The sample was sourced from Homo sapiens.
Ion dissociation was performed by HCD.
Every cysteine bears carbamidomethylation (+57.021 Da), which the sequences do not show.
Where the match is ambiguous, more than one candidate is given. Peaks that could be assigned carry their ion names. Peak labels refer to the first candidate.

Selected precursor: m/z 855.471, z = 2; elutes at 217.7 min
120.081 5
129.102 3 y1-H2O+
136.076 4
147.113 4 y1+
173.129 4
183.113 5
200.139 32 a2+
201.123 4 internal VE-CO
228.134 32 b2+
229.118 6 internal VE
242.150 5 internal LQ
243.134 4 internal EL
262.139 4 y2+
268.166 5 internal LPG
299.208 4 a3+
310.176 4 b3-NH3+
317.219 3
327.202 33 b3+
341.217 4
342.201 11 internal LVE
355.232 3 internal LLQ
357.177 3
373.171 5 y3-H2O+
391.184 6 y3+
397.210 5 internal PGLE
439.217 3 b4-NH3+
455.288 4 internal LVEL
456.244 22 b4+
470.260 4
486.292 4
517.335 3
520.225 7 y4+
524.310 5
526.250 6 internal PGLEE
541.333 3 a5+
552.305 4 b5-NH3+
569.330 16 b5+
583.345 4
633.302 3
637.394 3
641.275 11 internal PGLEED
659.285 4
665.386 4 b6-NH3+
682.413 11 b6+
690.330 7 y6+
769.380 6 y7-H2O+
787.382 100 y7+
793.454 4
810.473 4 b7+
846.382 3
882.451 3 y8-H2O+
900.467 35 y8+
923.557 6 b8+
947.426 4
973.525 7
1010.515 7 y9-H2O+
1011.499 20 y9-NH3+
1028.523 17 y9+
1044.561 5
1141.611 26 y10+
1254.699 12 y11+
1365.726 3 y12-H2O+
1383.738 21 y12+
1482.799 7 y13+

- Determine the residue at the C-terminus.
  Lysine, written K.

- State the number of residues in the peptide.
  15 residues.

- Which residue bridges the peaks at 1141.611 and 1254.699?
  The separation is 113.088, consistent with leucine or isoleucine (L/I) at residue mass 113.084.

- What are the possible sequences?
  1) NLVELLQLPGLEEDK, 99%

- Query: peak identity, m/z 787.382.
  The m/z 787.382 peak is y7+, meaning the last 7 residues (PGLEEDK), charge 1+.

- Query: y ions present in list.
  y1, y2, y3, y4, y6, y7, y8, y9, y10, y11, y12 and y13.